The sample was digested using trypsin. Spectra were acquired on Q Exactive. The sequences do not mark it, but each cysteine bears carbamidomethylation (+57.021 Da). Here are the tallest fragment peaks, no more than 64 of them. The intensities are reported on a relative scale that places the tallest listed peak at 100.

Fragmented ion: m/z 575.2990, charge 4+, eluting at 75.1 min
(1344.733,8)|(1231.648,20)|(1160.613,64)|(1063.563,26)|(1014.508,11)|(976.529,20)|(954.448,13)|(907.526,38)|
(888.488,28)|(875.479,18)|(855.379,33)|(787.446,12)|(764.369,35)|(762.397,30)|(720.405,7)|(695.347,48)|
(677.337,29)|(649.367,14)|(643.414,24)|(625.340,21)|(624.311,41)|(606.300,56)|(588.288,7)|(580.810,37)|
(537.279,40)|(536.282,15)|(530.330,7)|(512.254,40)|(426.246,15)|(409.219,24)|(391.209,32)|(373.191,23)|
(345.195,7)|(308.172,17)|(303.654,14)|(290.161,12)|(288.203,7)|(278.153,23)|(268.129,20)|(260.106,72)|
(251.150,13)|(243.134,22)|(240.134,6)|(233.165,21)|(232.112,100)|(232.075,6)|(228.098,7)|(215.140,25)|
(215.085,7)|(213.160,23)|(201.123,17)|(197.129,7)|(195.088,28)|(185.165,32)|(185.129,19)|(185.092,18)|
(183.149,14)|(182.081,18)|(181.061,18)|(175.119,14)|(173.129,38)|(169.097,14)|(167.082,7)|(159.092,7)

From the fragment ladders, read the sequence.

Taking the precursor at m/z 575.2990 with its charge of 4+, we get a neutral mass of 2297.167 Da.

Here is the y series, read from the C-terminus and starting from water plus a proton (19.018):
y2 278.153: +259.135 = tentatively K + M, order unknown
y4 512.254: +234.101 = tentatively A + Y, or F + S, or H + P, order unknown
y5 625.340: +113.086 = L/I
y6 762.397: +137.057 = H
y7 875.479: +113.082 = L/I
y8 976.529: +101.050 = T
y9 1063.563: +87.034 = S
y10 1160.613: +97.050 = P
y11 1231.648: +71.035 = A
y12 1344.733: +113.085 = L/I
Step from the last y ion to MH+: 953.44 = a gap of unknown composition

For the b series, read from the N-terminus and start from a proton (1.007):
b2 195.088: +194.081 = tentatively G + H, order unknown
b3 308.172: +113.084 = L/I
b4 409.219: +101.047 = T
b5 537.279: +128.060 = Q
b6 624.311: +87.032 = S
b7 695.347: +71.036 = A
b8 855.379: +160.032 = C(+57.02)
b9 954.448: +99.069 = V

Result: [194.081]LTQSACVLAPSTLHL[234.101][259.135], incomplete where a mass is shown. L = Leu or Ile.

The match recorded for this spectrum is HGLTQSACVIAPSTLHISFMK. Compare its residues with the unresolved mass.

Gap 194.081 -> HG (194.080)
Gap 234.101 -> SF (234.100)
Gap 259.135 -> MK (259.135)
The peptide's calculated mass is 2297.166 Da.

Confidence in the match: 0.99
Assignments:
internal-PS-H2O	167.082
internal-AP	169.097
internal-IS-CO	173.129
internal-PS	185.092
internal-IA	185.129
internal-VI-CO	185.165
b2	195.088
internal-LT-H2O	197.129
internal-IS	201.123
internal-VI	213.160
internal-LT	215.140
internal-AC	232.075
internal-CV-CO	232.112
internal-LH	251.150
internal-CV	260.106
y2	278.153
b3-H2O	290.161
b6-H2O²⁺	303.654
b3	308.172
y6-NH3²⁺	373.191
b4-H2O	391.209
b4	409.219
y4	512.254
internal-PSTLH	536.282
b5	537.279
y10²⁺	580.810
b6-H2O	606.300
b6	624.311
y5	625.340
internal-PSTLHI	649.367
b7-H2O	677.337
b7	695.347
y6	762.397
b8	855.379
y7	875.479
b9	954.448
y8	976.529
y9	1063.563
y10	1160.613
y11	1231.648
y12	1344.733